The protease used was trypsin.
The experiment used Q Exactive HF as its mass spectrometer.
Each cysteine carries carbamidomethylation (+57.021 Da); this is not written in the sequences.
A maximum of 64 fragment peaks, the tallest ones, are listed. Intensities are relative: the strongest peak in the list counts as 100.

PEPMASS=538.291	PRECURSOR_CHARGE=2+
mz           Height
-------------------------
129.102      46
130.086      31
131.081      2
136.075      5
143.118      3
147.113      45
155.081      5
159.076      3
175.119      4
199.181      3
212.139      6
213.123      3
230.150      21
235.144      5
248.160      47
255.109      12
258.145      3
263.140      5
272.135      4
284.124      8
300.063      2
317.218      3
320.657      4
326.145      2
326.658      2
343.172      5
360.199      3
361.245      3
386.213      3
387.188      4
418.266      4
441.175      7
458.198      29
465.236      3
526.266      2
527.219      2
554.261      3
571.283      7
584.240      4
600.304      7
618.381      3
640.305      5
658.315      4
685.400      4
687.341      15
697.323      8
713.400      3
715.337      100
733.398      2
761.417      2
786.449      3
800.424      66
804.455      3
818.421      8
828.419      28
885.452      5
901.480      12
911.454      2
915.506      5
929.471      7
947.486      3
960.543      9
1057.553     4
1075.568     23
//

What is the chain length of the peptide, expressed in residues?
10 residues in total.

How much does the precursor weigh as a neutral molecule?
1074.567 Da, obtained as 2 × (m/z − 1.00728).

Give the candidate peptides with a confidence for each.
* DRADLSGITK, confident, 99%

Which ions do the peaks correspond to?
- y1, 147.11
- y2, 248.16
- y3, 361.25
- y4, 418.27
- y6, 618.38
- y9, 960.54
- b2, 272.14
- b3, 343.17
- b4, 458.20
- b5, 571.28
- b6, 658.32
- b7, 715.34
- b8, 828.42
- b9, 929.47
- b9²⁺, 465.24
- y1-H2O, 129.10
- y1-NH3, 130.09
- y2-H2O, 230.15
- b2-NH3, 255.11
- b3-NH3, 326.15
- b4-NH3, 441.18
- b5-NH3, 554.26
- b6-H2O, 640.31
- b6-H2O²⁺, 320.66
- b7-H2O, 697.32
- b9-H2O, 911.45
- a7, 687.34
- a8, 800.42
- parent, 1075.57
- int(LSG), 258.15
- int(ADLS), 387.19

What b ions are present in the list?
b2, b3, b4, b5, b6, b7, b8 and b9.

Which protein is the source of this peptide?
Alpha-1-antiproteinase (SERPINA1, P34955, Bos taurus), residues 336 to 345.

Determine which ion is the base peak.
The peak at m/z 715.337 belongs to b7, i.e. the first 7 residues (DRADLSG), charge 1+.

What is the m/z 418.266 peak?
The peak at m/z 418.266 comes from y4, that is, the last 4 residues (GITK), charge 1+.